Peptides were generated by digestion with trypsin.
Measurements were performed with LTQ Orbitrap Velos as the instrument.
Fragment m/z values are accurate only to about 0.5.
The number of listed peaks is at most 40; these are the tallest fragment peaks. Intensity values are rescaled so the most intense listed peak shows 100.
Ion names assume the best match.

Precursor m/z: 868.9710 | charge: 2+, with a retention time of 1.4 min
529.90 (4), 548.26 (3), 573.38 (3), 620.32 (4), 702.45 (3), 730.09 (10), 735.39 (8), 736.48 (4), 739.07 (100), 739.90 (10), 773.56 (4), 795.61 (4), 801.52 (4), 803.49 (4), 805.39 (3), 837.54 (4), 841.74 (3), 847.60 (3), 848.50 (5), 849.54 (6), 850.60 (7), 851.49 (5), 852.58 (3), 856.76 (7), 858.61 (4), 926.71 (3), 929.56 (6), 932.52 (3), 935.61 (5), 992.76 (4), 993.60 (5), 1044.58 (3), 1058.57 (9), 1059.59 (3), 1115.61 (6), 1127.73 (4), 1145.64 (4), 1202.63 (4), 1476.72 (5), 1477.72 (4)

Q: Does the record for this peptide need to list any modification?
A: No.

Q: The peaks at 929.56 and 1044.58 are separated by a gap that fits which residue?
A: Between the peaks lies a gap of 115.02, matching aspartate (D), for which the residue mass is 115.03.

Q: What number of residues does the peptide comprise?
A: The peptide has 15 residues.

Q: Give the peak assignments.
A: 573.38 is y5, 702.45 is y6, 801.52 is y7, 929.56 is y8, 1044.58 is y9, 1145.64 is y10, 1476.72 is y13, 739.07 is y13(2+), 795.61 is y14(2+), 1127.73 is y10-H2O, 730.09 is y13-H2O(2+), 1477.72 is y13 isotope

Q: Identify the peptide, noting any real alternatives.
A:
1. FLPSFTDKVEAILEK 99%